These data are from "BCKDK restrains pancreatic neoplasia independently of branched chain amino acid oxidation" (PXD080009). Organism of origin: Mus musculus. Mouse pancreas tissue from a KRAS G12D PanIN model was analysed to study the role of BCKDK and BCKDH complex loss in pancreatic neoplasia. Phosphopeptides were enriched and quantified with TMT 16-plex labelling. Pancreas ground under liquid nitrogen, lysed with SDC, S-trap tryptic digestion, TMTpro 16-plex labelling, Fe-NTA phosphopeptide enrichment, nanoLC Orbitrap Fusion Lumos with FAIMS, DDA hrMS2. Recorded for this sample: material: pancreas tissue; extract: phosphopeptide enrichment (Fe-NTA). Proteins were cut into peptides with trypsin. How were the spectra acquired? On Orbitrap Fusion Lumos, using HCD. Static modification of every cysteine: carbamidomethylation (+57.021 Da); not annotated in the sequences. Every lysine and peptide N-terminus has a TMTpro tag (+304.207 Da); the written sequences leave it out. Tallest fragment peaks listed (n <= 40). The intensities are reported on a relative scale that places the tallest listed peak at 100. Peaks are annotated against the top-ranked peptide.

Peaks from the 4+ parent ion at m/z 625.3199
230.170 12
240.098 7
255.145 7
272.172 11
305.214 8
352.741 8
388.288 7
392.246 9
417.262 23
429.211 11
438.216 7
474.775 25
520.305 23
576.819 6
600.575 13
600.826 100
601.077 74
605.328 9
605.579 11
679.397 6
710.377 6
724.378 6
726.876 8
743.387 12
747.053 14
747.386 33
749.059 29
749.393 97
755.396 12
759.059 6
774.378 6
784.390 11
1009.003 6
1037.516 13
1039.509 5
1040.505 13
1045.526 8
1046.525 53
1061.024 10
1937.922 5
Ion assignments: 272.172 is y2 +PR, 352.741 is y3^2+ +K, 417.262 is y4^2+ +E, 474.775 is y5^2+ +D, 392.246 is b1 +S, 255.145 is y2-17, 726.876 is b8-98^2+, 784.390 is b9-98^2+, 600.826 is parent-98^4+, 305.214 is cleaved tag, 601.077 is parent-98^4+ isotope
Candidate sequences:
1) SEEKGES(+79.97)DDEKPR - very likely
Precursor error: -0.6 ppm | Matched intensity: 39% | Backbone bonds with an ion: 5 of 12 | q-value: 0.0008 | Peptide ends: one end was not made by the enzyme